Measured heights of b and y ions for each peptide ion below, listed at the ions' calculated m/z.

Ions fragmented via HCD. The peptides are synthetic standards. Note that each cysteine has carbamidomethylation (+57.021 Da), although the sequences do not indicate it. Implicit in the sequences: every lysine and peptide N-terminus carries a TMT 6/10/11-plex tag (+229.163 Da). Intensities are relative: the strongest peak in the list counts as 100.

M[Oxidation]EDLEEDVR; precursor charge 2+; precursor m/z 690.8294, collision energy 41
* 175.1190 -> 24 [y1],
* 274.1874 -> 100 [y2],
* 389.2143 -> 3 [y3],
* 518.2569 -> 4 [y4],
* 621.2751 -> 2 [b3],
* 647.2995 -> 1 [y5],
* 734.3592 -> 1 [b4],
* 760.3835 -> 11 [y6],
* 875.4105 -> 3 [y7],
* 1004.4531 -> 3 [y8]

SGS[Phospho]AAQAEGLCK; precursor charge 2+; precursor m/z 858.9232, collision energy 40
* 317.2022 -> 50 [b1],
* 374.2237 -> 44 [b2],
* 376.2757 -> 100 [y1],
* 536.3064 -> 82 [y2],
* 649.3904 -> 19 [y3],
* 683.2963 -> 6 [b5],
* 706.4119 -> 85 [y4],
* 811.3549 -> 7 [b6],
* 835.4545 -> 41 [y5],
* 906.4916 -> 45 [y6],
* 1034.5502 -> 21 [y7],
* 1105.5873 -> 18 [y8],
* 1176.6244 -> 10 [y9]

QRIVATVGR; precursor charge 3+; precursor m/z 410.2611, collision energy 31
* 175.1190 -> 70 [y1],
* 216.6319 -> 4 [y4++],
* 232.1404 -> 12 [y2],
* 252.1505 -> 3 [y5++],
* 257.6686 -> 63 [b2++],
* 314.2106 -> 5 [b3++],
* 331.2088 -> 22 [y3],
* 358.2288 -> 13 [b1],
* 363.7448 -> 13 [b4++],
* 399.2634 -> 14 [b5++],
* 432.2565 -> 56 [y4],
* 449.7872 -> 57 [b6++],
* 499.3214 -> 33 [b7++],
* 503.2936 -> 100 [y5],
* 514.3299 -> 13 [b2],
* 527.8322 -> 56 [b8++],
* 602.3621 -> 55 [y6],
* 715.4461 -> 37 [y7],
* 797.5195 -> 3 [b5],
* 898.5671 -> 12 [b6]

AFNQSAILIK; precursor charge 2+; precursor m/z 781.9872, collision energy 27
* 301.2073 -> 51 [b1],
* 376.2757 -> 100 [y1],
* 448.2757 -> 24 [b2],
* 489.3598 -> 46 [y2],
* 562.3187 -> 22 [b3],
* 602.4438 -> 48 [y3],
* 631.8871 -> 5 [y9++],
* 690.3773 -> 28 [b4],
* 715.5280 -> 22 [y4],
* 777.4092 -> 26 [b5],
* 786.5651 -> 21 [y5],
* 848.4464 -> 27 [b6],
* 873.5970 -> 29 [y6],
* 961.5305 -> 35 [b7],
* 1001.6556 -> 12 [y7],
* 1074.6145 -> 31 [b8],
* 1115.6986 -> 9 [y8],
* 1187.6986 -> 25 [b9],
* 1262.7670 -> 16 [y9]

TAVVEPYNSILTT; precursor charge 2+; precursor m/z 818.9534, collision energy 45
* 120.0655 -> 3 [y1],
* 221.1132 -> 4 [y2],
* 331.2179 -> 15 [b1],
* 402.2550 -> 51 [b2],
* 501.3234 -> 95 [b3],
* 600.3918 -> 65 [b4],
* 729.4344 -> 100 [b5],
* 826.4872 -> 5 [b6],
* 989.5505 -> 4 [b7],
* 1103.5934 -> 1 [b8]

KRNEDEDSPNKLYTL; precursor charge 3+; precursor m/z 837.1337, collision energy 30
* 233.1496 -> 2 [y2],
* 372.2682 -> 3 [b2++],
* 429.2897 -> 2 [b3++],
* 493.8110 -> 7 [b4++],
* 551.3245 -> 42 [b5++],
* 615.8458 -> 7 [b6++],
* 673.3593 -> 100 [b7++],
* 716.8752 -> 8 [b8++],
* 1001.0521 -> 2 [b11++],
* 1057.5941 -> 1 [b12++],
* 1077.6505 -> 6 [y7],
* 1101.6417 -> 2 [b5],
* 1164.6826 -> 27 [y8],
* 1279.7096 -> 1 [y9],
* 1345.7112 -> 3 [b7],
* 1408.7521 -> 6 [y10]

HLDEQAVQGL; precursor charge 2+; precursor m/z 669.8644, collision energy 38
* 132.1019 -> 14 [y1],
* 189.1234 -> 6 [y2],
* 317.1819 -> 6 [y3],
* 367.2291 -> 18 [b1],
* 426.7243 -> 100 [b5++],
* 462.2429 -> 36 [b6++],
* 480.3132 -> 13 [b2],
* 595.3401 -> 26 [b3],
* 604.3171 -> 1 [b9++],
* 724.3827 -> 24 [b4],
* 852.4413 -> 27 [b5],
* 923.4784 -> 33 [b6],
* 1022.5468 -> 8 [b7]

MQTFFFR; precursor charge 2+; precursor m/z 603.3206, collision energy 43
* 175.1190 -> 100 [y1],
* 322.1874 -> 16 [y2],
* 361.2107 -> 43 [b1],
* 469.2558 -> 9 [y3],
* 489.2693 -> 51 [b2],
* 590.3170 -> 76 [b3],
* 616.3242 -> 9 [y4],
* 717.3719 -> 9 [y5],
* 737.3854 -> 44 [b4],
* 845.4304 -> 11 [y6],
* 884.4538 -> 12 [b5]